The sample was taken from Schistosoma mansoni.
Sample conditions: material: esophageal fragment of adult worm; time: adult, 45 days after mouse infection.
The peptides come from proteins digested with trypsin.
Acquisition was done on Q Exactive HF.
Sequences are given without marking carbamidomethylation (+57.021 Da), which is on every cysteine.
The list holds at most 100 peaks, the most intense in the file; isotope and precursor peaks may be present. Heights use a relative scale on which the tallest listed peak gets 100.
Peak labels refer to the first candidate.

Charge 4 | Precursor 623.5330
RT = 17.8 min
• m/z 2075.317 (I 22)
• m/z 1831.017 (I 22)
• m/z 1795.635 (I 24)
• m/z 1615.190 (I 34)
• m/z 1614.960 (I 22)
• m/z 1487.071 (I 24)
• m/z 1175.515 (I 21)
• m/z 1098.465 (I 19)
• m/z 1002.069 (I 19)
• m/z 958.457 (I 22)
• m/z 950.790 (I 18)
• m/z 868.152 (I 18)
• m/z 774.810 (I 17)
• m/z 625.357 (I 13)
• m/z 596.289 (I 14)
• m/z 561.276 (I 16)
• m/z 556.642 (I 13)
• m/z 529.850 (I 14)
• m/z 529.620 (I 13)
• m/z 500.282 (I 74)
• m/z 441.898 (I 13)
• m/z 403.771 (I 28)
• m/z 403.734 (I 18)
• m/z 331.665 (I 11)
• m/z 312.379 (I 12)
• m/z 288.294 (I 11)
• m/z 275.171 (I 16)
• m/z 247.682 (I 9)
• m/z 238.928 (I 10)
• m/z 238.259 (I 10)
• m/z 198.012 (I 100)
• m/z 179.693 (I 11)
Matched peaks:
  275.171 y_2+
  500.282 y_4+
  958.457 y_8+
  1175.515 b_10+
Best hit: VKREDEDTSDQTETDQNPQQK (weak, 60%)